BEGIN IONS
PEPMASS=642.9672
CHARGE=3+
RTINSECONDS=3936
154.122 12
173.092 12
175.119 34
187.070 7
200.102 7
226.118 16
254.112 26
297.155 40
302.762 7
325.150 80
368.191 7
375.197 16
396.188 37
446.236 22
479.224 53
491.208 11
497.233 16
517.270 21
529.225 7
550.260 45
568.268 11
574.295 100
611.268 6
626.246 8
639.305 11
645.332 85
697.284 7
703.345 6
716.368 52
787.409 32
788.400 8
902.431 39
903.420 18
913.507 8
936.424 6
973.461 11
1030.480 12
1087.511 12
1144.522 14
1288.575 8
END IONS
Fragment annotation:
175.119  y1+
375.197  y3+
446.236  y4+
517.270  y5+
574.295  y6+
645.332  y7+
716.368  y8+
787.409  y9+
902.431  y10+
973.461  y11+
1030.480  y12+
1087.511  y13+
1144.522  y14+
1288.575  y16+
254.112  b3+
325.150  b4+
396.188  b5+
497.233  b6+
568.268  b7+
639.305  b8+
479.224  b6-H2O+
550.260  b7-H2O+
936.424  b13-H2O+
226.118  a3+
297.155  a4+
368.191  a5+
173.092  internal AT
187.070  internal AD
200.102  internal AAG
Putative peptide: (-17.03)-QAAAATAAGSGGGADAAAGAAAER
Probability correct: 0.99
Monoisotopic mass: 1925.8827 Da | Precursor error: -1.5 ppm | Bonds covered: 19 of 23 | From protein: 3-oxo-5-alpha-steroid 4-dehydrogenase C-terminal domain-containing protein (CHLRE_14g627950v5, A0A2K3CYJ0) | Location: 201-224 | Species: Chlamydomonas reinhardtii | Order taken from the database: Q1-A3, G9-S10, A22-E23

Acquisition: Sample source (organism): Chlamydomonas reinhardtii. Recorded for this sample: material: cells; extract: N-terminal peptides enriched by strong cation exchange; mix: wild type (light label) and metacaspase mutant (heavy label). Digestion enzyme: trypsin. Run on Q Exactive HF, fragmented with HCD.